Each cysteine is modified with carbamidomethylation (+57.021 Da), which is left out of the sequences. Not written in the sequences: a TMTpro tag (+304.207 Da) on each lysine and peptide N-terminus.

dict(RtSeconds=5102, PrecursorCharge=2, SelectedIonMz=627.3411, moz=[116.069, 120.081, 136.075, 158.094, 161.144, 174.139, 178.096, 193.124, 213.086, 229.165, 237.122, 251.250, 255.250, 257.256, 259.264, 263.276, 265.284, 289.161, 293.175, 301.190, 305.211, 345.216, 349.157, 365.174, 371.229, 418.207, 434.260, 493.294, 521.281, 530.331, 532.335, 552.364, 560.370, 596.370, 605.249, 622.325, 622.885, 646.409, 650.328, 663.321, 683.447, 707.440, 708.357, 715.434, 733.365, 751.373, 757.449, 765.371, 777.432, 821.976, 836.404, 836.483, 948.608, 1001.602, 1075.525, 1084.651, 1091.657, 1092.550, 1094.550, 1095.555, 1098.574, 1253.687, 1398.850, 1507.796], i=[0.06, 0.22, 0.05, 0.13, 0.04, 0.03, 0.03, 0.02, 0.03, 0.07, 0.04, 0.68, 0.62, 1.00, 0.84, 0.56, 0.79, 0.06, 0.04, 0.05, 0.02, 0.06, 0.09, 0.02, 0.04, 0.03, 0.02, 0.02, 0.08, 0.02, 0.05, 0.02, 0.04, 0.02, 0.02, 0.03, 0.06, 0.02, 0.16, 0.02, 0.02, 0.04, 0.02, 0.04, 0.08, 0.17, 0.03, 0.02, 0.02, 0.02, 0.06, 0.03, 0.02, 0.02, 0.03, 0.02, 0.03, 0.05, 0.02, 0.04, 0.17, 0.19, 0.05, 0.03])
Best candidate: IAAFEEGGR
Confidence: 0.90
PTMs: only the fixed ones
Theoretical neutral mass: 1252.6736 Da
Intensity explained: 10%
Bond coverage: 4 of 8
Order taken from the database: I1-A3, G7-R9
Marked peaks: 289.16 [y3], 418.21 [y4], 560.37 [b3], 707.44 [b4], 836.48 [b5], 158.09 [y1-NH3], 1253.69 [precursor], 120.08 [F immonium]

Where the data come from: This sample is of Cricetulus griseus origin. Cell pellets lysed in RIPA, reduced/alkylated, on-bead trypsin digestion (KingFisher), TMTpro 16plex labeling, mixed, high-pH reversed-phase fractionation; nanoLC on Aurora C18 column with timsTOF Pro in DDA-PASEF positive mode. Recorded for this sample: run type: fraction series; strain: CHO-K1 GS; material: cells; extract: tryptic peptides, high pH reversed-phase fraction; fraction: fraction 2. Protease used: trypsin. Acquisition was done on timsTOF Pro.